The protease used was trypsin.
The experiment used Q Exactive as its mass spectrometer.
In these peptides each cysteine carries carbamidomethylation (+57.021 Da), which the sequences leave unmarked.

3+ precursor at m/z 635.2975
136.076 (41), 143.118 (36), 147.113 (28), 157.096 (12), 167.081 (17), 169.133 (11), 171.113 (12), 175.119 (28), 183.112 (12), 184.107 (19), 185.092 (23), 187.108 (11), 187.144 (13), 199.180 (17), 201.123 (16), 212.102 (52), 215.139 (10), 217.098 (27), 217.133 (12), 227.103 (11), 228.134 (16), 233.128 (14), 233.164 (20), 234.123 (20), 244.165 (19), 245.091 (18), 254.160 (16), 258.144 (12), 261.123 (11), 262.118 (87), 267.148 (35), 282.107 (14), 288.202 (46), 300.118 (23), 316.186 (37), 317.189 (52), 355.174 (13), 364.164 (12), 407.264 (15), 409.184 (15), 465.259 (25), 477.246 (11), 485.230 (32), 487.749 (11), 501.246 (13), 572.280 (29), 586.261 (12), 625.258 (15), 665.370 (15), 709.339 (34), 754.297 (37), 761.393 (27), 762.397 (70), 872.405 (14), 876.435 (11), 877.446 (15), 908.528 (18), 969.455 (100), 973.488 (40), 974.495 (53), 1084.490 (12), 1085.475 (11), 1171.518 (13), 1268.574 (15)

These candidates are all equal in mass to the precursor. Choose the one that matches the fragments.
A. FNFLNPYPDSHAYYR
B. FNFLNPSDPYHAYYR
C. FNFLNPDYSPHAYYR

Candidate B, FNFLNPSDPYHAYYR.

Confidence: near certain, 99%
Identified fragments: 136.076 = imm Y | 175.119 = y1 | 234.123 = a2 | 245.091 = b2-17 | 262.118 = b2 | 282.107 = int PSD-18 | 300.118 = int PSD | 355.174 = y5^2+ | 409.184 = b3 | 485.230 = y7^2+ | 501.246 = y3 | 572.280 = y4 | 586.261 = y9^2+ | 709.339 = y5 | 872.405 = y6 | 969.455 = y7 | 1084.490 = y8 | 1171.518 = y9 | 1268.574 = y10